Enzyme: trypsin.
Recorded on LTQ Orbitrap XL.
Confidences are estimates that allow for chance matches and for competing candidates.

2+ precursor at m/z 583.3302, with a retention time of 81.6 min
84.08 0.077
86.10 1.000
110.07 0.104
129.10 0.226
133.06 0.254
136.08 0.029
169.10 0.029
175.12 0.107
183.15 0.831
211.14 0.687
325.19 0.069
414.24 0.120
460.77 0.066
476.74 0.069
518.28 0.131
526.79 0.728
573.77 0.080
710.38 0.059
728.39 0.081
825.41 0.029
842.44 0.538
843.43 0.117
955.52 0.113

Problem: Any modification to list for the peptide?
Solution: Nope.

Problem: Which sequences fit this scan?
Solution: {"IPINGEKPALN": 0.99}

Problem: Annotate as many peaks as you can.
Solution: K-NH3 immonium = 84.08 | L/I immonium = 86.10 | y1 = 133.06 | internal PA = 169.10 | a2 = 183.15 | b2 = 211.14 | internal PIN = 325.19 | y4 = 414.24 | b9++ = 460.77 | y10-NH3++ = 518.28 | y10++ = 526.79 | y7-H2O = 710.38 | y7 = 728.39 | y8-NH3 = 825.41 | y8 = 842.44 | y9 = 955.52

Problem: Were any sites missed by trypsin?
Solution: None were missed.

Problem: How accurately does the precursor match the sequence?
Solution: The error is -3.8 ppm, given a calculated m/z of 583.3324.

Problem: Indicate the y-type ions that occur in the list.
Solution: y1, y4, y7, y8, y9 and y10.